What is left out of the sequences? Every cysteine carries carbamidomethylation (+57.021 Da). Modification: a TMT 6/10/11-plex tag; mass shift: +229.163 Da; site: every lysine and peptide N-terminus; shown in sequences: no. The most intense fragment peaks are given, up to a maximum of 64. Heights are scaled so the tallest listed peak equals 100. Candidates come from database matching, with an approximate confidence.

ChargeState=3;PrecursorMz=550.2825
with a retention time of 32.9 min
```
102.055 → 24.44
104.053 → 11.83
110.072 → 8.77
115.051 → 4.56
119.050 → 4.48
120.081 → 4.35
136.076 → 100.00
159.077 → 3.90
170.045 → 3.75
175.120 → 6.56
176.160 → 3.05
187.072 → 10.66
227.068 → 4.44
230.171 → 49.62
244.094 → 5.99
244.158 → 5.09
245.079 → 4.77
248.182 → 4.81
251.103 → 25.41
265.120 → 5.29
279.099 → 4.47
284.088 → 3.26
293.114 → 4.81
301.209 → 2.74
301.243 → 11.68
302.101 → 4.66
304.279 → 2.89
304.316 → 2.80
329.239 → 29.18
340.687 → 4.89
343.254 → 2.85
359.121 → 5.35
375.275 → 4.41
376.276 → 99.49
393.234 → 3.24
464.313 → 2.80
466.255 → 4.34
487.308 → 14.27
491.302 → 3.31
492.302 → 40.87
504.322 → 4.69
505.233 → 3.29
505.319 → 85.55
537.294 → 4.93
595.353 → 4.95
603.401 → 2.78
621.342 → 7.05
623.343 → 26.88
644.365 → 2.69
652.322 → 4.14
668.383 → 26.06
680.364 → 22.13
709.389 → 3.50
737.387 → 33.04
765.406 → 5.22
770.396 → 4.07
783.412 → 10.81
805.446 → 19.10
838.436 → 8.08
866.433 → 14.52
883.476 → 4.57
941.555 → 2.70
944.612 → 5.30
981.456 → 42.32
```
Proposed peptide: VYMGGEDYEK
Probability: 99%
Other candidates: none found
Calculated mass: 1647.8220 Da
Error: +2.2 ppm
Intensity explained: 85%
Backbone bonds with an ion: 9 of 9
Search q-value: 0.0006
Marked peaks:
m/z 102.055: imm(E)
m/z 104.053: imm(M)
m/z 115.051: internal GG
m/z 136.076: imm(Y)
m/z 159.077: internal GE-CO
m/z 187.072: internal GE
m/z 227.068: internal ED-H2O
m/z 230.171: whole tag
m/z 244.094: internal GGE
m/z 244.158: y2-H2O++
m/z 245.079: internal ED
m/z 251.103: internal DY-CO
m/z 265.120: internal YE-CO
m/z 279.099: internal DY
m/z 284.088: internal GED-H2O
m/z 293.114: internal YE
m/z 301.243: a1
m/z 302.101: internal GED
m/z 329.239: b1
m/z 359.121: internal GGED
m/z 376.276: y1
m/z 487.308: y2-H2O
m/z 492.302: b2
m/z 505.233: y7-NH3++
m/z 505.319: y2
m/z 595.353: a3
m/z 623.343: b3
m/z 668.383: y3
m/z 680.364: b4
m/z 709.389: a5
m/z 737.387: b5
m/z 765.406: y4-H2O
m/z 783.412: y4
m/z 838.436: a6
m/z 866.433: b6
m/z 981.456: b7

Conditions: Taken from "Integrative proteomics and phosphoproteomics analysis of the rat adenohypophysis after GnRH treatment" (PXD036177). Species: Rattus norvegicus. The protease here was trypsin. The peptide ions were fragmented by HCD; the mass spectrometer was Q Exactive HF.